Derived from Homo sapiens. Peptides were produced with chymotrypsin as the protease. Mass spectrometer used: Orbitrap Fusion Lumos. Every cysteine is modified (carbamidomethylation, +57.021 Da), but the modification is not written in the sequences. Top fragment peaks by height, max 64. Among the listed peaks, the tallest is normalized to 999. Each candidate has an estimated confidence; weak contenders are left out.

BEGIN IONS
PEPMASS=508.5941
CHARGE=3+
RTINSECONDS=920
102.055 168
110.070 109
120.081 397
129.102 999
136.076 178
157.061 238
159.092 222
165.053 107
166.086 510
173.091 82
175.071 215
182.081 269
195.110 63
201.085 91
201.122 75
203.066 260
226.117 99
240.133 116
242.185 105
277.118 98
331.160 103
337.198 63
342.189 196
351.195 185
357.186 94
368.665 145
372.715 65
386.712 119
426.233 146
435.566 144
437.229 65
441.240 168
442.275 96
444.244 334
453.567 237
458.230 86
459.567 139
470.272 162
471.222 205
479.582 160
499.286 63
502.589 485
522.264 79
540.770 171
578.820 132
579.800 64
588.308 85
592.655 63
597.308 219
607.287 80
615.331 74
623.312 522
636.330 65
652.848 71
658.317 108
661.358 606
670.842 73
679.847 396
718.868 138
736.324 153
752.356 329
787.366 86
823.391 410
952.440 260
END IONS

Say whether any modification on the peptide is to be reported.
None to report.

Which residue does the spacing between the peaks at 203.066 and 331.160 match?
Difference 128.094, in line with lysine (K) (residue mass 128.095).

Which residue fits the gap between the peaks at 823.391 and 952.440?
A gap of 129.049 fits glutamate (E), residue mass 129.043.

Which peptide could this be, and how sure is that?
SDKLKEAETRAEF
Estimated confidence: 0.99

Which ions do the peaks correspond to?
{"102.055": "immonium E", "120.081": "immonium F", "166.086": "y1", "173.091": "internal EA-CO", "175.071": "a2", "201.085": "internal EA", "203.066": "b2", "242.185": "internal KL", "277.118": "y2-H2O", "331.160": "b3", "342.189": "b6-H2O^2+", "351.195": "b6^2+", "357.186": "internal RAE", "386.712": "b7^2+", "426.233": "b4-H2O", "441.240": "y11^3+", "444.244": "b4", "479.582": "y12^3+", "502.589": "precursor-H2O^3+", "522.264": "y4", "540.770": "y9^2+", "579.800": "b10^2+", "588.308": "y10-H2O^2+", "597.308": "y10^2+", "615.331": "b11^2+", "623.312": "y5", "652.848": "y11-NH3^2+", "661.358": "y11^2+", "670.842": "b12-H2O^2+", "679.847": "b12^2+", "718.868": "y12^2+", "752.356": "y6", "823.391": "y7", "952.440": "y8"}